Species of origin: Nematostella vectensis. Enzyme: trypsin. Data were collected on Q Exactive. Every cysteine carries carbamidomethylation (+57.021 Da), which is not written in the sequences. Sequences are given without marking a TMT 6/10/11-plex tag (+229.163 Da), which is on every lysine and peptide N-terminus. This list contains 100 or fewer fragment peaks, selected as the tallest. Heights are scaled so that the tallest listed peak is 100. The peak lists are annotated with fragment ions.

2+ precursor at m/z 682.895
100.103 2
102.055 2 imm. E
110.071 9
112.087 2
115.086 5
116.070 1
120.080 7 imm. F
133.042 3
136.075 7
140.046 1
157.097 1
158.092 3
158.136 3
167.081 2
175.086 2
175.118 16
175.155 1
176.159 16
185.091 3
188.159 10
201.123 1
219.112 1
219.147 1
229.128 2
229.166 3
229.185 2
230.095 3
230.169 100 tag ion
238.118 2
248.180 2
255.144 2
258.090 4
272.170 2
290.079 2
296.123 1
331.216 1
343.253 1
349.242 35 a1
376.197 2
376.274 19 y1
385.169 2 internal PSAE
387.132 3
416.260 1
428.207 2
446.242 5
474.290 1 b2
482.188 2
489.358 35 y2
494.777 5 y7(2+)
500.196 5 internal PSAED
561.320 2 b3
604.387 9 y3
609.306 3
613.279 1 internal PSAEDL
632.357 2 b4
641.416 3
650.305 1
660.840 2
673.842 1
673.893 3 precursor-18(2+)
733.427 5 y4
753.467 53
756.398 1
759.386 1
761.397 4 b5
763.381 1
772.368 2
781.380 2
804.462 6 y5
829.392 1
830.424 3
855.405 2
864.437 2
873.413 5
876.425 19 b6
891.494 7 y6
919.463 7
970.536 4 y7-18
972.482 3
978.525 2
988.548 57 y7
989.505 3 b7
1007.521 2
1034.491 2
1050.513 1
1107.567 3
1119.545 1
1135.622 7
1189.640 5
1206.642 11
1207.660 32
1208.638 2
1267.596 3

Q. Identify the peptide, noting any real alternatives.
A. FPSAEDLK
Certainty: secure, 99%

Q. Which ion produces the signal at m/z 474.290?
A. What appears at m/z 474.290 is b2, namely the first 2 residues (FP), charge 1+.

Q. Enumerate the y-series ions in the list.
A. y1, y2, y3, y4, y5, y6 and y7.

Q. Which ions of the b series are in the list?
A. b2, b3, b4, b5, b6 and b7.